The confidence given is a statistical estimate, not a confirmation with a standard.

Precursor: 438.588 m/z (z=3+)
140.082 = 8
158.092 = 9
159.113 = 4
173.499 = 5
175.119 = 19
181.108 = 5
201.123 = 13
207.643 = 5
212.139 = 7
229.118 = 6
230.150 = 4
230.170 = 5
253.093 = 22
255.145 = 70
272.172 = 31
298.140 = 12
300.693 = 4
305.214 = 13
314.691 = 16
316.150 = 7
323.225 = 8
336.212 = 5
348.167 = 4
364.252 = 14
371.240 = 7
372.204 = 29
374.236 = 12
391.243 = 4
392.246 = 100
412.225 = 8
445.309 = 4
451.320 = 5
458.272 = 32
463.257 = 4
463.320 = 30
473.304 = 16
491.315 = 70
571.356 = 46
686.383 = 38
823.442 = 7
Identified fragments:
ion	m/z
y1 +R	175.119
y2 +P	272.172
y3 +V	371.240
y4 +S	458.272
y5 +L	571.356
y6 +D	686.383
y7 +H	823.442
y7^2	412.225
b1 +(tmtpro)-S	392.246
b2 +V	491.315
b3^2 +H	314.691
b4^2 +D	372.204
y1-NH3	158.092
y2-NH3	255.145
b2-H2O	473.304
b6-H2O^2	463.257
a1	364.252
a2	463.320
internal LS	201.123
internal DL	229.118
internal HD	253.093
internal DLS-H2O	298.140
internal DLS	316.150
intact tag	305.214
Call: (tmtpro)-SVHDLSVPR
Probability correct: 0.99
Mods: a TMTpro tag on the N-terminus
Formula: C51[13C]7H97N15[15N]2O17
Explained intensity: 87%
Bonds covered: 8 of 8
Protein: Mitochondrial carnitine/acylcarnitine carrier protein (Slc25a20, P97521)
Position in protein: 203-211
Observed mass: 1312.742 Da
Order not shown by the fragments: none

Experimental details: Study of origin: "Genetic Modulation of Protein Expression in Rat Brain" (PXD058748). Derived from Rattus norvegicus. Sample conditions: material: whole brain. Digestion of the proteins employed trypsin. These are HCD spectra acquired on Orbitrap Fusion.